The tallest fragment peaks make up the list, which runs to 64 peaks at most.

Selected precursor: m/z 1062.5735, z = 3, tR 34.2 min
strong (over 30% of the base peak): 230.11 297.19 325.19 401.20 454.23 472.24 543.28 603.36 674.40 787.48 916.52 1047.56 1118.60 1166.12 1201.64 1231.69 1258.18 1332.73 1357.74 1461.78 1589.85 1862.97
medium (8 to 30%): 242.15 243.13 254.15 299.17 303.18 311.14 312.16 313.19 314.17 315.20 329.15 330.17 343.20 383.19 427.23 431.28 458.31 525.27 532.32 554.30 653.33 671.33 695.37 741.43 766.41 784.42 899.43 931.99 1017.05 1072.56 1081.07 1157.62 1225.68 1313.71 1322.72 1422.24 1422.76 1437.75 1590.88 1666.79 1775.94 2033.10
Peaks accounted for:
m/z 230.11: b3
m/z 242.15: internal QL
m/z 243.13: internal LE
m/z 299.17: internal GLQ
m/z 303.18: y2
m/z 311.14: internal EAQ-H2O
m/z 312.16: internal SLE-H2O
m/z 313.19: internal AQL
m/z 314.17: internal LEA
m/z 315.20: a4
m/z 325.19: b4-H2O
m/z 329.15: internal EAQ
m/z 330.17: internal SLE
m/z 343.20: b4
m/z 401.20: internal ASLE
m/z 431.28: y3
m/z 454.23: b5-H2O
m/z 472.24: b5
m/z 525.27: b6-H2O
m/z 532.32: y4
m/z 543.28: b6
m/z 603.36: y5
m/z 653.33: b7-H2O
m/z 671.33: b7
m/z 674.40: y6
m/z 766.41: b8-H2O
m/z 784.42: b8
m/z 787.48: y7
m/z 916.52: y8
m/z 931.99: y17²⁺
m/z 1017.05: y19²⁺
m/z 1047.56: y9
m/z 1072.56: y20-NH3²⁺
m/z 1081.07: y20²⁺
m/z 1118.60: y10
m/z 1157.62: y22-NH3²⁺
m/z 1166.12: y22²⁺
m/z 1201.64: y23²⁺
m/z 1231.69: y11
m/z 1258.18: y24²⁺
m/z 1313.71: y25-NH3²⁺
m/z 1332.73: y12
m/z 1357.74: y26²⁺
m/z 1422.24: y27²⁺
m/z 1461.78: y13
m/z 1775.94: y16
m/z 1862.97: y17
Peptide: AASLEAQLAGLQGISGEKETLAMELAATKQR [0.99]
Modified residues: none
Monoisotopic mass: 3184.6762 Da
Matched intensity: 82%
Cleavages seen: 23 of 30
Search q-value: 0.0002
From protein: Putative Outer membrane protein, OmpA/MotB family (NITMOv2_0198, A0A0K2G6R5)

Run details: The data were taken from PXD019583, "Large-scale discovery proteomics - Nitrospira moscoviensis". This sample is of Nitrospira moscoviensis origin. Sample details: strain: M-1; genome: NZ_CP011801.1; material: cells; medium: NOB mineral salts medium with nitrite; setting: membrane bioreactor, steady state; extract: membrane protein fraction (DDM solubilised). Proteolytic enzyme: trypsin. For these measurements the instrument was Q Exactive.